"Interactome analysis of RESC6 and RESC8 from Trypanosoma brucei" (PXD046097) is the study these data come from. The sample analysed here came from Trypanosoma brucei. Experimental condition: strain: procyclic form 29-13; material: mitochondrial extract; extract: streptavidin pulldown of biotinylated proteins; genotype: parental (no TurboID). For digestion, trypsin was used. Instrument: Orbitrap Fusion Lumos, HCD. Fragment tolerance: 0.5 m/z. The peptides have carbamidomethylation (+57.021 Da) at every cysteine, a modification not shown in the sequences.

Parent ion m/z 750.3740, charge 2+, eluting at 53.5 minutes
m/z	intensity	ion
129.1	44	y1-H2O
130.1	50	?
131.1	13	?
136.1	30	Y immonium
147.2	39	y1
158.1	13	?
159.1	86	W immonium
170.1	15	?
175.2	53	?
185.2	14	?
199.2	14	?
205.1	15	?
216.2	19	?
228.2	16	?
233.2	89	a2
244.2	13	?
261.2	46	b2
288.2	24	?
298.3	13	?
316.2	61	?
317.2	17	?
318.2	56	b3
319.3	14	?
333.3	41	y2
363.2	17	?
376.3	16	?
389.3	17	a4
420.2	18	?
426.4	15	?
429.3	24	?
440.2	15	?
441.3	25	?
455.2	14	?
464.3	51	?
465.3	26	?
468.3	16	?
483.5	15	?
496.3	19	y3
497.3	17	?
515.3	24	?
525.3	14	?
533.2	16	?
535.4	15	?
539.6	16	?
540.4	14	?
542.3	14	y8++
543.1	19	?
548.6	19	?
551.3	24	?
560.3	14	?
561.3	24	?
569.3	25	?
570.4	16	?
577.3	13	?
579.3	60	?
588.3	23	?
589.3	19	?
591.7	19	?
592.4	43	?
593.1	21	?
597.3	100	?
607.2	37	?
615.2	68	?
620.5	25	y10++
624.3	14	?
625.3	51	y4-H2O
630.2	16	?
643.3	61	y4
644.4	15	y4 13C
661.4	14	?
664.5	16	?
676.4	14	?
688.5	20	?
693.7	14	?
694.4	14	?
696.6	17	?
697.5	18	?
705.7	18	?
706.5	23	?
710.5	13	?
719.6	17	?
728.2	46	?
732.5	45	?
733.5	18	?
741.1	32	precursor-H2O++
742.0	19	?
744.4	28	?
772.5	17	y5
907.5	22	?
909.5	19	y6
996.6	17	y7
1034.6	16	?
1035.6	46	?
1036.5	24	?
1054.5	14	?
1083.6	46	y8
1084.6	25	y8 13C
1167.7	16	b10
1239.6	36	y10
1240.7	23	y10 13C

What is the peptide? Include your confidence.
{"LFGVSSHEFYWK": "99%"}

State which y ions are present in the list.
y1, y2, y3, y4, y5, y6, y7, y8 and y10.